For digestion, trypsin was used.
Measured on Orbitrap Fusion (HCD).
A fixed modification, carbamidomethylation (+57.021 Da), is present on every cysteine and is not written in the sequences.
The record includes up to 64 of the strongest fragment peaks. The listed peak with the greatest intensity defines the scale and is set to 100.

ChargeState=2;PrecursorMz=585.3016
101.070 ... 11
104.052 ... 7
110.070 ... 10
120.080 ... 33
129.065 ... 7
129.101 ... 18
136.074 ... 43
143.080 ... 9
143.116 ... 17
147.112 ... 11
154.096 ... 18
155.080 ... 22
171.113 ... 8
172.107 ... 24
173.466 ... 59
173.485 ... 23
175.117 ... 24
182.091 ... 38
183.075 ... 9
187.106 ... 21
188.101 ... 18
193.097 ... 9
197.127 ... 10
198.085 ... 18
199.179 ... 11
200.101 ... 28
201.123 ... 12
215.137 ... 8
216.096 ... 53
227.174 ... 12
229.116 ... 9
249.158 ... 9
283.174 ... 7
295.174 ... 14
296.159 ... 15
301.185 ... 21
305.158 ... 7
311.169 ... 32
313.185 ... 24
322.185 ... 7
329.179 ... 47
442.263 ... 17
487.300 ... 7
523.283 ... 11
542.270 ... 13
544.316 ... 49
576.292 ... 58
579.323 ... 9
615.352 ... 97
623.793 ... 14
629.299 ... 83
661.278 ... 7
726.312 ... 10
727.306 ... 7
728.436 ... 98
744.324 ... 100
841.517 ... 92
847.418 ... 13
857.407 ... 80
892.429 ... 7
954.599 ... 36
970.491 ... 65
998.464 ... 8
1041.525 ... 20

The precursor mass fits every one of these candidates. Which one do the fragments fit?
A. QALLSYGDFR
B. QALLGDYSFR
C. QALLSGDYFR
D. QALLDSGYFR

D, namely QALLDSGYFR. Matching b and y ions: 8 for A, 8 for B, 8 for C and 10 for D.

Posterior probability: 99%
Fragment matches: 101.070 is a1 | 120.080 is Imm-F | 136.074 is Imm-Y | 172.107 is a2 | 175.117 is y1 | 182.091 is b2-18 | 183.075 is b2-17 | 199.179 is LL-28 internal | 200.101 is b2 | 201.123 is LD-28 internal | 227.174 is LL internal | 229.116 is LD internal | 295.174 is b3-18 | 296.159 is b3-17 | 305.158 is y2-17 | 313.185 is b3 | 322.185 is y2 | 523.283 is b5-18 | 542.270 is y4 | 576.292 is prec-18(2+) | 629.299 is y5 | 726.312 is y6-18 | 727.306 is y6-17 | 744.324 is y6 | 857.407 is y7 | 970.491 is y8 | 1041.525 is y9
Another precursor seems to contribute: NTLLIAGLQAR (2+, m/z 585.35): 216.096 is b2 | 329.179 is b3 | 442.263 is b4 | 544.316 is y5 | 615.352 is y6 | 728.436 is y7 | 841.517 is y8 | 954.599 is y9